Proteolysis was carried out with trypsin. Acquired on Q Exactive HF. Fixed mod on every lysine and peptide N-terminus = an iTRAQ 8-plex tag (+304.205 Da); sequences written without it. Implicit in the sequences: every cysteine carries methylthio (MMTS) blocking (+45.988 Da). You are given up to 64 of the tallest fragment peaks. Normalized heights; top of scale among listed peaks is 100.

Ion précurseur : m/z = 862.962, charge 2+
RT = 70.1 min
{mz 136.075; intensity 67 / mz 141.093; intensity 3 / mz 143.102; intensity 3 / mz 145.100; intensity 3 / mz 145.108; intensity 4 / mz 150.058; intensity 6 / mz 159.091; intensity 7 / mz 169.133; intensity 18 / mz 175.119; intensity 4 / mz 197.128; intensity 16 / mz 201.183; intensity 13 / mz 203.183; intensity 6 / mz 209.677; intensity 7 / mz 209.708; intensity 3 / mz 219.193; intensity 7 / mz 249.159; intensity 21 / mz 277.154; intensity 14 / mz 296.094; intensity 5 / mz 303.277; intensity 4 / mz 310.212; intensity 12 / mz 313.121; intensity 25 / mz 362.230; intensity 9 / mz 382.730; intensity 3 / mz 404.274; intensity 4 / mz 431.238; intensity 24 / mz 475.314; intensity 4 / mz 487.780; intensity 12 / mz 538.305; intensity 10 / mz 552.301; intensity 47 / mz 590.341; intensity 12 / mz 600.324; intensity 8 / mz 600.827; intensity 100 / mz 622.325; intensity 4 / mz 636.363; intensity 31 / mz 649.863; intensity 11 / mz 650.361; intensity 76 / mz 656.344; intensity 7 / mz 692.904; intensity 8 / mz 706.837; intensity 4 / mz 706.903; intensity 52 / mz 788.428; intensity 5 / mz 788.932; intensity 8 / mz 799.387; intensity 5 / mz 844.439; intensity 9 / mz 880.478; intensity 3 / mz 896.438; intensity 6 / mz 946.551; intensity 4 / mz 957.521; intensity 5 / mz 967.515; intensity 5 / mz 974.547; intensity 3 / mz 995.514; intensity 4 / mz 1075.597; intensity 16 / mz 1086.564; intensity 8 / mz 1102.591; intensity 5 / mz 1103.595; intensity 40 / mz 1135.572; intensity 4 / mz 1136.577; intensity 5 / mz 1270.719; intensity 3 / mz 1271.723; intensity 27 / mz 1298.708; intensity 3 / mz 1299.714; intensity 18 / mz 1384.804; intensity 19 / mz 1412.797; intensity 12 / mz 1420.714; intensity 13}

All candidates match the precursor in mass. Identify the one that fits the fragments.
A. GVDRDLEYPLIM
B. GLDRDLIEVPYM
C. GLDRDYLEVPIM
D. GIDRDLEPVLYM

Candidate D.

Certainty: 99%
Labelled peaks: 136.075 [Imm-Y] | 150.058 [y1] | 169.133 [int. PV-28] | 197.128 [int. PV] | 249.159 [int. LY-28] | 277.154 [int. LY] | 310.212 [int. PVL] | 313.121 [y2] | 362.230 [b1] | 475.314 [b2] | 487.780 [b6^2] | 552.301 [b7^2] | 590.341 [b3] | 600.827 [b8^2] | 622.325 [y5] | 650.361 [b9^2] | 706.903 [b10^2] | 788.428 [b11^2] | 788.932 [b11^2 isotope] | 844.439 [b5-17] | 957.521 [b6-17] | 974.547 [b6] | 1075.597 [a7] | 1086.564 [b7-17] | 1103.595 [b7] | 1135.572 [y9] | 1136.577 [y9 isotope] | 1271.723 [a9] | 1299.714 [b9] | 1384.804 [a10] | 1412.797 [b10]